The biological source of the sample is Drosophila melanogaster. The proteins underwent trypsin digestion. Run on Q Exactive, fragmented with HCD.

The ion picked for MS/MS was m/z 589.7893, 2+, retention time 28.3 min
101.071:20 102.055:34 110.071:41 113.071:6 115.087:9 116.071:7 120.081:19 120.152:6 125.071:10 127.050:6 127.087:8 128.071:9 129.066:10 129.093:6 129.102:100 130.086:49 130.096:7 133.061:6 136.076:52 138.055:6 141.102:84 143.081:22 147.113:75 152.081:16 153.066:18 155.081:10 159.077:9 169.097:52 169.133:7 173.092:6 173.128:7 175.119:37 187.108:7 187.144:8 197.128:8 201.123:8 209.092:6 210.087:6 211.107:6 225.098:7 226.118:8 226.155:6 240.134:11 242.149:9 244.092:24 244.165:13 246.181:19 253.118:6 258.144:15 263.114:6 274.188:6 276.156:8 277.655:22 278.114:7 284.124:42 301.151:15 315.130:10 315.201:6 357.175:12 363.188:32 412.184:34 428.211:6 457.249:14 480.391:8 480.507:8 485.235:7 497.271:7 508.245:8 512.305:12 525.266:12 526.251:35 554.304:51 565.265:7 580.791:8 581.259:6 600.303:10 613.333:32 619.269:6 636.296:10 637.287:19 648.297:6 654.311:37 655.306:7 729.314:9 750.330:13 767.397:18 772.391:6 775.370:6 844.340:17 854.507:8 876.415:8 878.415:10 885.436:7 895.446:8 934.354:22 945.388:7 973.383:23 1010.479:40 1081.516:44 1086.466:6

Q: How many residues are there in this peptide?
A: Residue count: 10.

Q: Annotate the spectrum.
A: 101.07 -> imm. Q, 102.06 -> imm. E, 129.10 -> y1-18, 130.09 -> y1-17, 136.08 -> imm. Y, 141.10 -> a2, 147.11 -> y1, 169.10 -> b2, 242.15 -> internal QI, 244.09 -> internal DQ, 258.14 -> y2-18, 276.16 -> y2, 284.12 -> b3, 315.13 -> internal ADQ, 357.18 -> internal DQI, 363.19 -> y3, 412.18 -> b4, 428.21 -> internal ADQI, 485.24 -> internal DQIQ, 497.27 -> a5, 508.25 -> b5-17, 525.27 -> b5, 526.25 -> y4, 636.30 -> b6-17, 637.29 -> y5-17, 654.31 -> y5, 767.40 -> y6, 895.45 -> y7, 1010.48 -> y8, 1081.52 -> y9

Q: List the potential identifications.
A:
1. PADQIQYSEK (prob. 99%)

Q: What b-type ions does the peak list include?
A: b2, b3, b4 and b5.